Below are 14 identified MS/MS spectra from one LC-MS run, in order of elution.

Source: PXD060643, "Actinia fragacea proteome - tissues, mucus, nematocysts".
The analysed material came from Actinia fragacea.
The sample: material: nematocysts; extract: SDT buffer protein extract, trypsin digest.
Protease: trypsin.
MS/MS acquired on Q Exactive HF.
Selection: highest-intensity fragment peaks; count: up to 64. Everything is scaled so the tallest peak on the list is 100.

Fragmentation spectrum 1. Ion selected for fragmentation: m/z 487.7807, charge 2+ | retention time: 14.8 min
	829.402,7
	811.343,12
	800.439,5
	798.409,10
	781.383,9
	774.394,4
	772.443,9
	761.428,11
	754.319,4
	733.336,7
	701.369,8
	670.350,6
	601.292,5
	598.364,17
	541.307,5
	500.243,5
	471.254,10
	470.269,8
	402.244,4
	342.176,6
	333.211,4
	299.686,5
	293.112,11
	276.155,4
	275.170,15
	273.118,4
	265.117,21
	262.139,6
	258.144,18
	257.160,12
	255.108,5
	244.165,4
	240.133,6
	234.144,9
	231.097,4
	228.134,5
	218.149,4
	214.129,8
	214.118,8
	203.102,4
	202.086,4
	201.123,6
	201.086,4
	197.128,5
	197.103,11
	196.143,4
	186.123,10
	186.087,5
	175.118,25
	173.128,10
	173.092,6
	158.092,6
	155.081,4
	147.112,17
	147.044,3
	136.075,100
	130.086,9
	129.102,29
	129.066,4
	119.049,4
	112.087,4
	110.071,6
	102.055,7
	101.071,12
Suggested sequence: GRYPVGAVR
How sure: 98%
Monoisotopic mass: 973.5457 Da | Mass error: +1.1 ppm | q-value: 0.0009
Assignments: 175.118 is y1, 402.244 is y4, 598.364 is y6, 299.686 is y6^2, 761.428 is y7, 214.129 is b2, 701.369 is b7, 800.439 is b8, 158.092 is y1-NH3, 257.160 is y2-NH3, 197.103 is b2-NH3, 772.443 is a8, 228.134 is internal-VGA, 112.087 is Imm-R-NH3, 136.075 is Imm-Y

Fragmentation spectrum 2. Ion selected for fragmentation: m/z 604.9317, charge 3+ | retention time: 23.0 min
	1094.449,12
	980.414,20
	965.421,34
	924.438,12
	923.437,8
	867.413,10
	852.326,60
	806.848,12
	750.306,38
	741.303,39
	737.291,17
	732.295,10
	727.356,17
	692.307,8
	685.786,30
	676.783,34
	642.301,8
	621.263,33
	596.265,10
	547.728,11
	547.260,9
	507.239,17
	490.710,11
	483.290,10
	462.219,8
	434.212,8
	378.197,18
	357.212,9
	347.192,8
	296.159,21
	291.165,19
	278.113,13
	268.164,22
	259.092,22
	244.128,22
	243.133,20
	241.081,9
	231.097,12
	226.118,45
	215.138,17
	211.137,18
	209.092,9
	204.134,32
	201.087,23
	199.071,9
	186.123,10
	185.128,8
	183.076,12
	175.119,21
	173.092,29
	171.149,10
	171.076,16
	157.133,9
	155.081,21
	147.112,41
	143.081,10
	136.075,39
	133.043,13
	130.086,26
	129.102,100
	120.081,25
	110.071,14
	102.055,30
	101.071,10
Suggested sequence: EAIEEFNKDDDESSGK
How sure: 99%
Monoisotopic mass: 1811.7697 Da | Mass error: +1.9 ppm | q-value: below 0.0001
Assignments: 147.112 is y1, 204.134 is y2, 291.165 is y3, 378.197 is y4, 507.239 is y5, 737.291 is y7, 852.326 is y8, 980.414 is y9, 490.710 is y9^2, 1094.449 is y10, 547.728 is y10^2, 621.263 is y11^2, 685.786 is y12^2, 750.306 is y13^2, 806.848 is y14^2, 201.087 is b2, 596.265 is b10^2, 129.102 is y1-H2O, 130.086 is y1-NH3, 186.123 is y2-H2O, 676.783 is y12-H2O^2, 741.303 is y13-H2O^2, 183.076 is b2-H2O, 296.159 is b3-H2O, 102.055 is a1, 173.092 is a2, 157.133 is internal-AI-CO, 185.128 is internal-AI, 215.138 is internal-IE-CO, 231.097 is internal-EE-CO, 241.081 is internal-EE-H2O, 243.133 is internal-IE, 244.128 is internal-KD, 259.092 is internal-EE, 120.081 is Imm-F

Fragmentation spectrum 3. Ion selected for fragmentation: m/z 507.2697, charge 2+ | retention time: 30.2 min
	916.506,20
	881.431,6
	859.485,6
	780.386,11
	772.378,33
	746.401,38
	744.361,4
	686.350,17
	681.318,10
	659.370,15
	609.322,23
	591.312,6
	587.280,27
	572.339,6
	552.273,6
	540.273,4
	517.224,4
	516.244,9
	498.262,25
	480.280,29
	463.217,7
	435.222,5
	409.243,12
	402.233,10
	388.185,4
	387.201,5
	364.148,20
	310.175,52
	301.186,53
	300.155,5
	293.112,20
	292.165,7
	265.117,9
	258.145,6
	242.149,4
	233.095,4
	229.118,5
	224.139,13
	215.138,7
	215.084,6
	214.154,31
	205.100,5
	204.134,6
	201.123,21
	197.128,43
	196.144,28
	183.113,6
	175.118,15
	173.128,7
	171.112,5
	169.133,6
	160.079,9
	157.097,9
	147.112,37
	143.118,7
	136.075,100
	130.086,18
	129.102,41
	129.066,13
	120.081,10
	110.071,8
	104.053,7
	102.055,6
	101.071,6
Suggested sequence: QIYEAVYK
How sure: 99%
Monoisotopic mass: 1012.5229 Da | Mass error: +1.9 ppm | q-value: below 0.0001
Assignments: 147.112 is y1, 310.175 is y2, 409.243 is y3, 480.280 is y4, 609.322 is y5, 772.378 is y6, 242.149 is b2, 129.102 is y1-H2O, 130.086 is y1-NH3, 292.165 is y2-H2O, 591.312 is y5-H2O, 224.139 is b2-H2O, 387.201 is b3-H2O, 388.185 is b3-NH3, 516.244 is b4-H2O, 517.224 is b4-NH3, 587.280 is b5-H2O, 686.350 is b6-H2O, 101.071 is a1, 214.154 is a2, 498.262 is precursor-H2O^2, 143.118 is internal-AV-CO, 171.112 is internal-AV, 265.117 is internal-YE-CO, 293.112 is internal-YE, 300.155 is internal-EAV, 364.148 is internal-YEA, 463.217 is internal-YEAV, 102.055 is Imm-E, 136.075 is Imm-Y

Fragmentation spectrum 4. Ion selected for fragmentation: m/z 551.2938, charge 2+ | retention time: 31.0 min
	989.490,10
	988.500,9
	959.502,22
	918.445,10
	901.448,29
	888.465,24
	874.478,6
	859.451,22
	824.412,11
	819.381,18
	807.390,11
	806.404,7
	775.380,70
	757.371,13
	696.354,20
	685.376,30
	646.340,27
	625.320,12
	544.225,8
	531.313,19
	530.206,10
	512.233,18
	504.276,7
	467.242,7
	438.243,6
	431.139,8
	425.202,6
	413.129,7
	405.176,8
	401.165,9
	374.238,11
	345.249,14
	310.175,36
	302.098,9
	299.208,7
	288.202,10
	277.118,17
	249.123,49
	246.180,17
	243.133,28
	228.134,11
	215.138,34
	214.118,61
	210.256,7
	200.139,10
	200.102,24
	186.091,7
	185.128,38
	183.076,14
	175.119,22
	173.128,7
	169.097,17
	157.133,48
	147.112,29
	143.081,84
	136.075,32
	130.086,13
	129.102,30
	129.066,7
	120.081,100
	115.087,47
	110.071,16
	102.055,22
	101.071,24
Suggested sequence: AAALEDADVVK
How sure: 99%
Monoisotopic mass: 1100.5714 Da | Mass error: +1.5 ppm | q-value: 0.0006
Assignments: 147.112 is y1, 246.180 is y2, 345.249 is y3, 531.313 is y5, 646.340 is y6, 775.380 is y7, 888.465 is y8, 959.502 is y9, 143.081 is b2, 214.118 is b3, 129.102 is y1-H2O, 130.086 is y1-NH3, 757.371 is y7-H2O, 115.087 is a2, 302.098 is internal-DAD, 401.165 is internal-DADV, 431.139 is internal-EDAD, 102.055 is Imm-E

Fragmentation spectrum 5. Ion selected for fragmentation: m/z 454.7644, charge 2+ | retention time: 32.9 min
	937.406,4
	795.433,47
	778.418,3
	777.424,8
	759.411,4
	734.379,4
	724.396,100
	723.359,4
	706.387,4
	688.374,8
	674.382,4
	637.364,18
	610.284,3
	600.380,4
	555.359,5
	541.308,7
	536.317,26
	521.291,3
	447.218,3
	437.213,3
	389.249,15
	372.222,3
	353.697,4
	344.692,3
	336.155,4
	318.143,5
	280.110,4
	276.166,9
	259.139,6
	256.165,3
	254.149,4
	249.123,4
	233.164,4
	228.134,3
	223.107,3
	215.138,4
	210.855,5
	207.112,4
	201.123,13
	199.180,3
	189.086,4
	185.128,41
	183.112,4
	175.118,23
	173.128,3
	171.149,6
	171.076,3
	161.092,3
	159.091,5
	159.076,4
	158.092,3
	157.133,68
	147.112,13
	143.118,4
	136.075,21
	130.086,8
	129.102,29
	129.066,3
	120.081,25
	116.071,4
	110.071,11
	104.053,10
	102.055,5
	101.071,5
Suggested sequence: LASTFITR
How sure: 99%
Monoisotopic mass: 907.5127 Da | Mass error: +1.7 ppm | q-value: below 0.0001
Assignments: 175.118 is y1, 276.166 is y2, 389.249 is y3, 536.317 is y4, 637.364 is y5, 724.396 is y6, 795.433 is y7, 185.128 is b2, 158.092 is y1-NH3, 259.139 is y2-NH3, 372.222 is y3-NH3, 706.387 is y6-H2O, 353.697 is y6-H2O^2, 777.424 is y7-H2O, 254.149 is b3-H2O, 157.133 is a2, 159.076 is internal-AS, 161.092 is internal-ST-CO, 171.076 is internal-ST-H2O, 189.086 is internal-ST, 215.138 is internal-IT, 249.123 is internal-TF, 318.143 is internal-STF-H2O, 336.155 is internal-STF, 120.081 is Imm-F

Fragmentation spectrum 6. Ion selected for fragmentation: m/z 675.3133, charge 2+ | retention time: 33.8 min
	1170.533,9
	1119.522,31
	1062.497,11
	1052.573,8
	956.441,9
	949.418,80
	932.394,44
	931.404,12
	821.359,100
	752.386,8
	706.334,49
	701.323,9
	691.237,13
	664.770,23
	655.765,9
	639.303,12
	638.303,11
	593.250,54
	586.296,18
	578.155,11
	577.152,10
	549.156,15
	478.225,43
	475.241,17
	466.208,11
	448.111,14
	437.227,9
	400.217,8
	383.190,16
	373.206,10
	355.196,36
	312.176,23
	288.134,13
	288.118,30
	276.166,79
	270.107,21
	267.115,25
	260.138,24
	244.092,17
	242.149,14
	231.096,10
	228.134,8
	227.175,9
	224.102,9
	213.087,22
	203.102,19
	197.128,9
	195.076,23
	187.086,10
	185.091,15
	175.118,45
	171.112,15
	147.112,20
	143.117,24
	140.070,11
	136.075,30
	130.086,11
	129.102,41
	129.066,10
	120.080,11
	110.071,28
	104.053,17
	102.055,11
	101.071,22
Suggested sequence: ETGLQDLDSDTR
How sure: 99%
Monoisotopic mass: 1348.6107 Da | Mass error: +1.0 ppm | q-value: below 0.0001
Assignments: 175.118 is y1, 276.166 is y2, 478.225 is y4, 593.250 is y5, 706.334 is y6, 821.359 is y7, 949.418 is y8, 1062.497 is y9, 1119.522 is y10, 231.096 is b2, 288.118 is b3, 931.404 is y8-H2O, 932.394 is y8-NH3, 466.208 is y8-H2O^2, 213.087 is b2-H2O, 270.107 is b3-H2O, 383.190 is b4-H2O, 102.055 is a1, 203.102 is a2, 143.117 is internal-GL-CO, 171.112 is internal-GL, 242.149 is internal-LQ, 244.092 is internal-QD, 400.217 is internal-TGLQ, 101.071 is Imm-Q

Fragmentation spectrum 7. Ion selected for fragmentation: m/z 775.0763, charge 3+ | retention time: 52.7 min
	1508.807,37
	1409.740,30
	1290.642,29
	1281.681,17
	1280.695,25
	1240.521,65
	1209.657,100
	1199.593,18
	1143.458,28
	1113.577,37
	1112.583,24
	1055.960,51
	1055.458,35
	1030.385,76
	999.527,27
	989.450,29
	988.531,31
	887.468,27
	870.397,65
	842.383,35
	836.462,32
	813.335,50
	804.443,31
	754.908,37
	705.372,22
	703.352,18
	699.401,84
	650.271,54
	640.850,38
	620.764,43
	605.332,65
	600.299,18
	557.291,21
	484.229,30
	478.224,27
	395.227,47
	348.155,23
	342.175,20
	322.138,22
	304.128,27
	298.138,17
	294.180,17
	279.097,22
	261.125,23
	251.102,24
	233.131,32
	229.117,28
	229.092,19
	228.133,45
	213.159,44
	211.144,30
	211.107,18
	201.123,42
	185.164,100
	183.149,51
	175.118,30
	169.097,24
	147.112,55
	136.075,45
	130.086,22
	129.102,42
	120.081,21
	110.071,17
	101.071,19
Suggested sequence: INNC[Carbamidomethyl]TLVVEAPIYHPVEQVK
How sure: 99%
Monoisotopic mass: 2322.2042 Da | Mass error: +1.2 ppm | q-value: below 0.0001
Assignments: 147.112 is y1, 699.401 is y6, 836.462 is y7, 999.527 is y8, 1209.657 is y10, 605.332 is y10^2, 1280.695 is y11, 640.850 is y11^2, 1409.740 is y12, 705.372 is y12^2, 1508.807 is y13, 754.908 is y13^2, 804.443 is y14^2, 228.133 is b2, 342.175 is b3, 129.102 is y1-H2O, 130.086 is y1-NH3, 211.107 is b2-NH3, 298.138 is internal-EAP, 101.071 is Imm-Q, 110.071 is Imm-H, 136.075 is Imm-Y

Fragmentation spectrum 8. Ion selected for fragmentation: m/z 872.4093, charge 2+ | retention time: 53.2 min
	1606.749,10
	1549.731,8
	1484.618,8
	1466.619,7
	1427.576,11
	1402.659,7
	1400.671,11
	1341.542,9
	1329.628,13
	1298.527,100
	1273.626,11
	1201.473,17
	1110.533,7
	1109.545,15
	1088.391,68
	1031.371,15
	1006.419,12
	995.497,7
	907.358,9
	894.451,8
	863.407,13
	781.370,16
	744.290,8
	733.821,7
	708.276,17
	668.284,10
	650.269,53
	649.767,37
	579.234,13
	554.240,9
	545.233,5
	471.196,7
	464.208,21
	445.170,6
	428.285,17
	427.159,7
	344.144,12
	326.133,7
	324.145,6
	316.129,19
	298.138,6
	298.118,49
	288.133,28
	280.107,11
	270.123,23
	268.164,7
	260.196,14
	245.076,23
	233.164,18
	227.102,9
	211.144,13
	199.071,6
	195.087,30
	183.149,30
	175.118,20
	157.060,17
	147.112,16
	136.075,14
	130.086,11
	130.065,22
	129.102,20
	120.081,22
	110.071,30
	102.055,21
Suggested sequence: HGFETGDYVTFTEIK
How sure: 90%
Monoisotopic mass: 1742.8152 Da | Mass error: -6.4 ppm | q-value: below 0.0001
Assignments: 147.112 is y1, 260.196 is y2, 1273.626 is y11, 1402.659 is y12, 1549.731 is y13, 1606.749 is y14, 195.087 is b2, 471.196 is b4, 744.290 is b7, 907.358 is b8, 1006.419 is b9, 554.240 is b10^2, 1484.618 is b13, 129.102 is y1-H2O, 130.086 is y1-NH3, 324.145 is b3-H2O, 445.170 is b8-H2O^2, 545.233 is b10-H2O^2, 1466.619 is b13-H2O, 733.821 is b13-H2O^2, 863.407 is precursor-H2O^2, 102.055 is Imm-E, 110.071 is Imm-H, 120.081 is Imm-F, 136.075 is Imm-Y
Further peaks fit a co-eluting peptide: EWEPLGC[Carbamidomethyl]YEDSSDR/2 at m/z 871.85, with 175.118 is y1, 316.129 is b2, 464.208 is y4, 579.234 is y5, 708.276 is y6, 1031.371 is y8, 1088.391 is y9, 1201.473 is y10, 1298.527 is y11, 1427.576 is y12

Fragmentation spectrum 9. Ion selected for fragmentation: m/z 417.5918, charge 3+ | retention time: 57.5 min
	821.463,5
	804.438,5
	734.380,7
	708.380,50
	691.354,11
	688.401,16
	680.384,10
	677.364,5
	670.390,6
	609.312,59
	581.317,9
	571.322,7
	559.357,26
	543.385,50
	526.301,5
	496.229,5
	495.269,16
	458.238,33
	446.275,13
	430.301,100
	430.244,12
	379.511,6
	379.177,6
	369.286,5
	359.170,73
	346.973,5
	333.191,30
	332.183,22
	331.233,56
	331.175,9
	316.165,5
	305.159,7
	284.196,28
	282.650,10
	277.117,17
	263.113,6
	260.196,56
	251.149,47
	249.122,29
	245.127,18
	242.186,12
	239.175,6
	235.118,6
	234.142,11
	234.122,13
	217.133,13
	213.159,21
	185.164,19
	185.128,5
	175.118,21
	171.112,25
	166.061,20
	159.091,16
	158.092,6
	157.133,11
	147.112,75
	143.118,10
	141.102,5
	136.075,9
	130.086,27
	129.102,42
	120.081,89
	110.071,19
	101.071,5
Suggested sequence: IHPFNVLVALK
How sure: 99%
Monoisotopic mass: 1249.7547 Da | Mass error: -0.9 ppm | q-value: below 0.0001
Assignments: 147.112 is y1, 260.196 is y2, 331.233 is y3, 430.301 is y4, 543.385 is y5, 251.149 is b2, 495.269 is b4, 609.312 is b5, 305.159 is b5^2, 708.380 is b6, 821.463 is b7, 129.102 is y1-H2O, 130.086 is y1-NH3, 242.186 is y2-H2O, 691.354 is b6-NH3, 804.438 is b7-NH3, 581.317 is a5, 680.384 is a6, 143.118 is internal-VA-CO, 157.133 is internal-AL-CO, 171.112 is internal-VA, 185.128 is internal-AL, 185.164 is internal-VL-CO, 213.159 is internal-VL, 217.133 is internal-PF-CO, 235.118 is internal-HP, 245.127 is internal-PF, 284.196 is internal-LVA, 359.170 is internal-PFN, 458.238 is internal-PFNV, 496.229 is internal-HPFN, 571.322 is internal-PFNVL, 670.390 is internal-PFNVLV, 110.071 is Imm-H, 120.081 is Imm-F

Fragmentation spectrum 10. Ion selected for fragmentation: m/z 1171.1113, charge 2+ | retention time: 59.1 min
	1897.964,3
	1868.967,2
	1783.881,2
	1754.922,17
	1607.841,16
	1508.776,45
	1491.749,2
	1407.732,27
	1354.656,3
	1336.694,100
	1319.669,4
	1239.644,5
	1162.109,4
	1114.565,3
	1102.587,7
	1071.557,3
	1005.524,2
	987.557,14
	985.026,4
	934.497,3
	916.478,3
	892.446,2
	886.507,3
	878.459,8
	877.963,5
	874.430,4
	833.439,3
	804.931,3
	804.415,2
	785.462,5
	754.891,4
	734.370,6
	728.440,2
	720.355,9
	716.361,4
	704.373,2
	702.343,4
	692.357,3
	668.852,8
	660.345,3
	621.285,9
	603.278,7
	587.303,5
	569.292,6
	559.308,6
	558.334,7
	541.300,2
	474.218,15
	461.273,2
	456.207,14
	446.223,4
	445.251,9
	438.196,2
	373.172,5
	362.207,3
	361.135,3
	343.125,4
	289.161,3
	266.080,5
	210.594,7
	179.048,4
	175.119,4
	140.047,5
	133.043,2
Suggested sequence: ISGDTIFVTAPHDTTGGIIGVNR
How sure: 99%
Monoisotopic mass: 2340.2074 Da | Mass error: +0.3 ppm | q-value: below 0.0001
Assignments: 175.119 is y1, 289.161 is y2, 445.251 is y4, 558.334 is y5, 728.440 is y7, 785.462 is y8, 886.507 is y9, 987.557 is y10, 1336.694 is y13, 668.852 is y13^2, 1407.732 is y14, 704.373 is y14^2, 1508.776 is y15, 754.891 is y15^2, 1607.841 is y16, 1754.922 is y17, 877.963 is y17^2, 985.026 is y19^2, 1114.565 is y22^2, 373.172 is b4, 474.218 is b5, 587.303 is b6, 734.370 is b7, 833.439 is b8, 1005.524 is b10, 1102.587 is b11, 1239.644 is b12, 1354.656 is b13, 1783.881 is b18, 892.446 is b18^2, 1319.669 is y13-NH3, 660.345 is y13-NH3^2, 1491.749 is y15-NH3, 456.207 is b5-H2O, 569.292 is b6-H2O, 716.361 is b7-H2O, 916.478 is b9-H2O, 446.223 is a5, 559.308 is a6, 1162.109 is precursor-H2O^2, 361.135 is internal-SGDT, 362.207 is internal-TIF, 461.273 is internal-TIFV, 878.459 is y17^2 13C

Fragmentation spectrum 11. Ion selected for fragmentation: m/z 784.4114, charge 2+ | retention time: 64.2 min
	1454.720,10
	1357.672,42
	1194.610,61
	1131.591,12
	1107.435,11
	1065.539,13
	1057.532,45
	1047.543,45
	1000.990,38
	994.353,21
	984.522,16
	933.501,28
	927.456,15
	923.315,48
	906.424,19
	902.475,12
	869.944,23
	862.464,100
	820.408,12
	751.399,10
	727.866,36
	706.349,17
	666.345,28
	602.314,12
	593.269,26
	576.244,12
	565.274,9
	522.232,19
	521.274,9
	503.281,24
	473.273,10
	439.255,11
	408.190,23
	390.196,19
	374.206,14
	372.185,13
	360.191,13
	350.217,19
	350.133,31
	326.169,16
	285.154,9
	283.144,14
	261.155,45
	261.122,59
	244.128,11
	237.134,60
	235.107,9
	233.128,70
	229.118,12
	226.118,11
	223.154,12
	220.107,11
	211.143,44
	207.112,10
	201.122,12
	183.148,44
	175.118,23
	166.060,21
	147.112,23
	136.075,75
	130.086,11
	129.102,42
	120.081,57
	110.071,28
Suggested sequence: IPYFNAPVYLENK
How sure: 99%
Monoisotopic mass: 1566.8082 Da | Mass error: +0.0 ppm | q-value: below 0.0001
Assignments: 147.112 is y1, 261.155 is y2, 390.196 is y3, 503.281 is y4, 666.345 is y5, 862.464 is y7, 933.501 is y8, 1047.543 is y9, 1194.610 is y10, 1357.672 is y11, 1454.720 is y12, 727.866 is y12^2, 211.143 is b2, 374.206 is b3, 521.274 is b4, 706.349 is b6, 902.475 is b8, 1065.539 is b9, 129.102 is y1-H2O, 130.086 is y1-NH3, 244.128 is y2-NH3, 372.185 is y3-H2O, 183.148 is a2, 233.128 is internal-PY-CO, 261.122 is internal-PY, 360.191 is internal-PVY, 408.190 is internal-PYF, 473.273 is internal-PVYL, 522.232 is internal-PYFN, 593.269 is internal-PYFNA, 602.314 is internal-PVYLE, 120.081 is Imm-F, 136.075 is Imm-Y

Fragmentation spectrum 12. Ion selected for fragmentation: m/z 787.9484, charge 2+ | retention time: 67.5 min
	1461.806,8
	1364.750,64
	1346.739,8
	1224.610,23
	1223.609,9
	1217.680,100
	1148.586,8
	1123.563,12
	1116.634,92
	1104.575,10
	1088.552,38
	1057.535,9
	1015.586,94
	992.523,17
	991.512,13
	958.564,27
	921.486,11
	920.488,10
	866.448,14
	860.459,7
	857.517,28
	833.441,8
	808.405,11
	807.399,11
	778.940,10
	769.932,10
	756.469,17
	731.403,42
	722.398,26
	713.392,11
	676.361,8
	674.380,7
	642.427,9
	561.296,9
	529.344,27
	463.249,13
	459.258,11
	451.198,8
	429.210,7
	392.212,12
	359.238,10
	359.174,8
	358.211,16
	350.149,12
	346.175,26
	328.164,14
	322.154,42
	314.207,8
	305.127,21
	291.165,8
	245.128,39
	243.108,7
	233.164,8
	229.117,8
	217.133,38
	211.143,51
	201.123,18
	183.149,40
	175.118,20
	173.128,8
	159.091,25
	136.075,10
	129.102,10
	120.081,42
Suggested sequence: LPFTTGTTNIGLALR
How sure: 99%
Monoisotopic mass: 1573.8828 Da | Mass error: -0.3 ppm | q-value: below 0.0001
Assignments: 175.118 is y1, 359.238 is y3, 529.344 is y5, 642.427 is y6, 756.469 is y7, 857.517 is y8, 958.564 is y9, 1015.586 is y10, 1116.634 is y11, 1217.680 is y12, 1364.750 is y13, 1461.806 is y14, 731.403 is y14^2, 211.143 is b2, 358.211 is b3, 459.258 is b4, 1346.739 is y13-H2O, 722.398 is y14-H2O^2, 183.149 is a2, 778.940 is precursor-H2O^2, 217.133 is internal-PF-CO, 245.128 is internal-PF, 328.164 is internal-PFT-H2O, 346.175 is internal-PFT, 120.081 is Imm-F

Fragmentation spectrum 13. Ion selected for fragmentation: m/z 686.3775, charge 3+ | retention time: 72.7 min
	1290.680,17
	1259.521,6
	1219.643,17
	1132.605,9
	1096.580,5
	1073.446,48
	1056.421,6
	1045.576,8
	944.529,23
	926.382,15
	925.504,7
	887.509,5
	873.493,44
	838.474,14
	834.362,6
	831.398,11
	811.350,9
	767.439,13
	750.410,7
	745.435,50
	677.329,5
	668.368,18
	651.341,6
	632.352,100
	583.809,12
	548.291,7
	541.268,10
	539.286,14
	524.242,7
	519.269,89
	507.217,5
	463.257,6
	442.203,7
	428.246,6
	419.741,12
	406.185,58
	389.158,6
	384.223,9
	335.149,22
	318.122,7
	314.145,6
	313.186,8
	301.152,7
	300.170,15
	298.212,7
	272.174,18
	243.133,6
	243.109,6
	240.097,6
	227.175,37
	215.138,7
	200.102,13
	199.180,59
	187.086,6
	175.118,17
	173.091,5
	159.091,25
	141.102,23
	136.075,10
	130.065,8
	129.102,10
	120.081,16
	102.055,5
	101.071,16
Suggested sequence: LIAGANQVASSTAQLLLAC[Carbamidomethyl]R
How sure: 99%
Monoisotopic mass: 2056.1099 Da | Mass error: +0.4 ppm | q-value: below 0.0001
Assignments: 175.118 is y1, 335.149 is y2, 406.185 is y3, 519.269 is y4, 632.352 is y5, 745.435 is y6, 873.493 is y7, 944.529 is y8, 1045.576 is y9, 1132.605 is y10, 1219.643 is y11, 1290.680 is y12, 227.175 is b2, 298.212 is b3, 668.368 is b7, 767.439 is b8, 838.474 is b9, 925.504 is b10, 318.122 is y2-NH3, 389.158 is y3-NH3, 651.341 is b7-NH3, 750.410 is b8-NH3, 199.180 is a2, 173.091 is internal-TA, 200.102 is internal-AQ, 243.109 is internal-NQ, 301.152 is internal-TAQ, 313.186 is internal-AQL, 314.145 is internal-ANQ, 101.071 is Imm-Q

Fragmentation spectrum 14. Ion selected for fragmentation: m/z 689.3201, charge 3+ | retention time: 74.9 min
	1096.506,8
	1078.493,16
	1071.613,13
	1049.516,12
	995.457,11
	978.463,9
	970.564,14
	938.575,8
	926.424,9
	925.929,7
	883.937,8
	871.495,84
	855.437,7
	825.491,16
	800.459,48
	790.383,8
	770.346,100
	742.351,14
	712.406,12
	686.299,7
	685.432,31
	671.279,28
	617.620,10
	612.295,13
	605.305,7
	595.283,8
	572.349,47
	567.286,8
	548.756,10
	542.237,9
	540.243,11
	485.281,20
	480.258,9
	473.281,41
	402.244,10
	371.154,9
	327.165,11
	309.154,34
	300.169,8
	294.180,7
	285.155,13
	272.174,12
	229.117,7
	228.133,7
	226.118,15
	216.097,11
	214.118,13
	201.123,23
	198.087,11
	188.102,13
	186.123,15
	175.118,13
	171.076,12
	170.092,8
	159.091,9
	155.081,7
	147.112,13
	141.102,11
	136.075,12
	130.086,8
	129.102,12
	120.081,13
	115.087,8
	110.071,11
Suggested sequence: QSPGTDMSNVGHLFDWFK
How sure: 90%
Monoisotopic mass: 2064.9364 Da | Mass error: +1.0 ppm | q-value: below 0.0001
Assignments: 147.112 is y1, 294.180 is y2, 480.258 is y3, 595.283 is y4, 742.351 is y5, 855.437 is y6, 1049.516 is y8, 925.929 is y16^2, 617.620 is y16^3, 216.097 is b2, 129.102 is y1-H2O, 130.086 is y1-NH3, 198.087 is b2-H2O, 188.102 is a2, 285.155 is a3, 110.071 is Imm-H, 120.081 is Imm-F, 159.091 is Imm-W, 926.424 is y16^2 13C
Further peaks fit a co-eluting peptide: NVAYLPGGQNLLLNLPVNR/3 at m/z 689.06, with 175.118 is y1, 214.118 is b2, 485.281 is y4, 712.406 is y6, 825.491 is y7, 938.575 is y8